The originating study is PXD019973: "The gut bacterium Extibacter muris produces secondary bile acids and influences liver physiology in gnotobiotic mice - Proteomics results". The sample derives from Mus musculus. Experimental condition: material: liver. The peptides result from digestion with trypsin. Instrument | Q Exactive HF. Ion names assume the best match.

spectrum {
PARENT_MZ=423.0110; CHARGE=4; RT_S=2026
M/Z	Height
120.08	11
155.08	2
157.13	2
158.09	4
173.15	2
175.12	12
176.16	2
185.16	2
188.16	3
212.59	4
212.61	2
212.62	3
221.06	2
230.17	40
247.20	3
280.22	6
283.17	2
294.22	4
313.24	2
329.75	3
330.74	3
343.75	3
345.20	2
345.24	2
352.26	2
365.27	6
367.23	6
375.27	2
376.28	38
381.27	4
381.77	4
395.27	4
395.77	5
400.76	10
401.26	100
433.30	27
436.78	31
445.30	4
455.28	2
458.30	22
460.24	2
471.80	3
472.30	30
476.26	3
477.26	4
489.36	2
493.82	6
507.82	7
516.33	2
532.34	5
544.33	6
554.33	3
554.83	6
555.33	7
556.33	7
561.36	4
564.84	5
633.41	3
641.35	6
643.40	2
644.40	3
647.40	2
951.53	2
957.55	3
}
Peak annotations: y1 +K[TMT6plex] (376.28), y2 +G (433.30), y3 +Q (561.36), b1^2+ +[TMT6plex]-K[TMT6plex] (294.22), b2^2+ +V (343.75), b3^2+ +D (401.26), b4^2+ +A (436.78), b5^2+ +A (472.30), b6^2+ +A (507.82), b7^2+ +N (564.84), y3-17 (544.33), tag ion (230.17)
Putative peptide: [TMT6plex]-K[TMT6plex]VDAAANQGK[TMT6plex] (99%)
Mass error: -2.4 ppm
Cleavages seen: 9 of 9
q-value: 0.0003
Residues whose order the peaks leave open: none